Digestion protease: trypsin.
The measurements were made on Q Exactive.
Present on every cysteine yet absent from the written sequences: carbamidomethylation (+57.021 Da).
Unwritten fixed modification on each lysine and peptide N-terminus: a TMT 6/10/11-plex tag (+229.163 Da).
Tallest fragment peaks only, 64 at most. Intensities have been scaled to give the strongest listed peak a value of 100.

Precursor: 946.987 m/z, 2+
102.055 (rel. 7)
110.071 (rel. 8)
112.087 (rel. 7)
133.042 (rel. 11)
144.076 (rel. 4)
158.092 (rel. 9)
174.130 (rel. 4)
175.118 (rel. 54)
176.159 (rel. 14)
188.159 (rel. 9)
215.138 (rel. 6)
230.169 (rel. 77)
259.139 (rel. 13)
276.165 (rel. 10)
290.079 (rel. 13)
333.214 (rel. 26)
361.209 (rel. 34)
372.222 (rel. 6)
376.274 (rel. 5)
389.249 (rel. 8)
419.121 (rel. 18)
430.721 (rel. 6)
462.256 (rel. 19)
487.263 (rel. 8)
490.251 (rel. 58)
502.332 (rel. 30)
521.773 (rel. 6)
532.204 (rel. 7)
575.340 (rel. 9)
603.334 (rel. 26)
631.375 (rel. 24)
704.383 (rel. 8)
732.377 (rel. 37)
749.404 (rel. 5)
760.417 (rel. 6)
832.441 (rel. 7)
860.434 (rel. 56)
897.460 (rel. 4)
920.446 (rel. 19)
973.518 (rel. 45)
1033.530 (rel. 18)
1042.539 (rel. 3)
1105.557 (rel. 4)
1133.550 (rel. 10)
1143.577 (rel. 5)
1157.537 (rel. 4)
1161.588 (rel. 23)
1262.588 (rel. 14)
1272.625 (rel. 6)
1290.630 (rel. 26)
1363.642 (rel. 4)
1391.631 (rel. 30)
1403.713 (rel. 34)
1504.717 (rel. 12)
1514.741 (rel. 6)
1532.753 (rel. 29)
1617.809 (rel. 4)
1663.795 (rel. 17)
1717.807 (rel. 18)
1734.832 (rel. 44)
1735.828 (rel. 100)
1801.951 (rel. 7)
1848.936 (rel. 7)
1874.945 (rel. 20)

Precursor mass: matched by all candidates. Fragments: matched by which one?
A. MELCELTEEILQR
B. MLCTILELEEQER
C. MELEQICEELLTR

Answer: C (MELEQICEELLTR). Ion types: b and y; matched: 7 for A, 3 for B and 23 for C.

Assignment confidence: firm
Fragment matches:
ion	m/z
imm. E	102.06
imm. R-NH3	112.09
imm. C(cam)	133.04
y1-NH3	158.09
y1	175.12
internal LT	215.14
whole tag	230.17
y2-NH3	259.14
y2	276.17
internal CE	290.08
a1	333.21
b1	361.21
y3-NH3	372.22
y3	389.25
internal CEE	419.12
a2	462.26
b2	490.25
y4	502.33
internal ICEE	532.20
a3	575.34
b3	603.33
y5	631.38
a4	704.38
b4	732.38
y6	760.42
a5	832.44
b5	860.43
y7	920.45
b6	973.52
y8	1033.53
a7	1105.56
b7	1133.55
y9-H2O	1143.58
y9	1161.59
b8	1262.59
y10-H2O	1272.63
y10	1290.63
a9	1363.64
b9	1391.63
y11	1403.71
b10	1504.72
y12-H2O	1514.74
y12	1532.75
b11	1617.81